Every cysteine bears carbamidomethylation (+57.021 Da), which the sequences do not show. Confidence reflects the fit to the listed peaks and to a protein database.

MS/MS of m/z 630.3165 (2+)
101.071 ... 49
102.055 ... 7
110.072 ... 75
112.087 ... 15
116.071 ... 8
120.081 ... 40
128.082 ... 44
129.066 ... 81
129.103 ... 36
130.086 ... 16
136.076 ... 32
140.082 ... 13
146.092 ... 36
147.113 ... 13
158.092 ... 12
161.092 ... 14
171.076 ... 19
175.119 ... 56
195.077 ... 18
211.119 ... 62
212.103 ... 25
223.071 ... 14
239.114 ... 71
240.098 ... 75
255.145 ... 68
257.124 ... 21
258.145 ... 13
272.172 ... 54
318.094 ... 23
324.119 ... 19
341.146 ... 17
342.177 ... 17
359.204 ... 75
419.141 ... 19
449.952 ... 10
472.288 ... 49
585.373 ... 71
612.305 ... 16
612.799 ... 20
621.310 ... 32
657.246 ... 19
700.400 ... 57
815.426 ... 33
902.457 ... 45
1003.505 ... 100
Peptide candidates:
1. QQTSDDLLSPR (confident)
Modified residues: none | Precursor mass error: +2.5 ppm | Bonds covered: 9 of 10 | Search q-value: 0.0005 | Protein: Carboxypeptidase B2 (CPB2, A0A5F5PLV2) | Location: 104-114 | Taxon: Equus caballus
Peak labels: {"y(1)": 175.12, "y(2)": 272.17, "y(3)": 359.20, "y(4)": 472.29, "y(5)": 585.37, "y(6)": 700.40, "y(7)": 815.43, "y(8)": 902.46, "y(9)": 1003.51, "b(2)": 257.12, "y(1)-NH3": 158.09, "y(2)-NH3": 255.15, "y(3)-NH3": 342.18, "b(2)-H2O": 239.11, "b(2)-NH3": 240.10, "b(3)-NH3": 341.15, "b(6)-H2O": 657.25, "a(1)": 101.07, "precursor-H2O++": 621.31, "internal SDD": 318.09, "internal TSDD": 419.14, "imm(R-NH3)": 112.09}

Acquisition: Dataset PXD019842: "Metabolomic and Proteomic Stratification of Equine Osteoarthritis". Biological source: Equus caballus. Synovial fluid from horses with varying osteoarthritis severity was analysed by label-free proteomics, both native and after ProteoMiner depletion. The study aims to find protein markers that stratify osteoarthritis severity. Conditions of this sample: material: synovial fluid; extract: native (no depletion). Proteolytic enzyme: trypsin. Instrument | Q Exactive.